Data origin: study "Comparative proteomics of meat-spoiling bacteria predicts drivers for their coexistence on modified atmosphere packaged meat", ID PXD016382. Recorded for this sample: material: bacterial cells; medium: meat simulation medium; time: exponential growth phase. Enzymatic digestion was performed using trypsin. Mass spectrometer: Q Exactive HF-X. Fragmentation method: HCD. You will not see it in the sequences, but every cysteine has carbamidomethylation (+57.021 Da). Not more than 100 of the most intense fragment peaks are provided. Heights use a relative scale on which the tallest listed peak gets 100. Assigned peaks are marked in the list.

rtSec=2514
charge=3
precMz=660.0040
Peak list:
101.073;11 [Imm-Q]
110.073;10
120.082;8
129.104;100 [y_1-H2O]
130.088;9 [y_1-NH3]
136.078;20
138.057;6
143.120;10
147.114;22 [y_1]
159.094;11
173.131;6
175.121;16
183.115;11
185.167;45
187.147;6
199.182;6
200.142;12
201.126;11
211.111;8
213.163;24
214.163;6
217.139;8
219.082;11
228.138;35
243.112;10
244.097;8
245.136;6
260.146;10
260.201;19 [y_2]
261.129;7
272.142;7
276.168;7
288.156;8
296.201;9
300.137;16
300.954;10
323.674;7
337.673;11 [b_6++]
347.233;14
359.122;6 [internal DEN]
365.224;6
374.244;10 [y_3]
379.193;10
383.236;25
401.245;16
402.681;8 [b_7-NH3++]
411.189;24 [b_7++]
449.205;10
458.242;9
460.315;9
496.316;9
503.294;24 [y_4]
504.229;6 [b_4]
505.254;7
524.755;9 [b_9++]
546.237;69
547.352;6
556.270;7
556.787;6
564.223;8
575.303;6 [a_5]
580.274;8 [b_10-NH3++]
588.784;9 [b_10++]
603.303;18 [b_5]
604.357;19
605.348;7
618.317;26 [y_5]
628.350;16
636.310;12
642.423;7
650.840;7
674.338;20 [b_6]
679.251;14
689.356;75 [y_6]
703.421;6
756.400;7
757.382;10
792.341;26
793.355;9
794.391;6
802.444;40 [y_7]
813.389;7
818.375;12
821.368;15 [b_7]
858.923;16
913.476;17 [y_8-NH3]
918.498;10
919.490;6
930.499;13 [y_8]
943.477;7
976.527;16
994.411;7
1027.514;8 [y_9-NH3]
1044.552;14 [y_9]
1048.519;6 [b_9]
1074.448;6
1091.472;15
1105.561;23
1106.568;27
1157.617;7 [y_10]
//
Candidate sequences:
1) M[+15.9949]KNNVAM[+15.9949]LNQLADENIK (confident)
Modifications: oxidation on M1 and oxidation on M7; Chemical formula: C81H140N24O29S2; Calculated monoisotopic mass: 1976.9659 Da; Error: +12.2 ppm; Intensity explained: 38%; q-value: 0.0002; Source protein: Toxic anion resistance protein (RAK27_13155, A0AAW9JS43); Position in protein: 148-164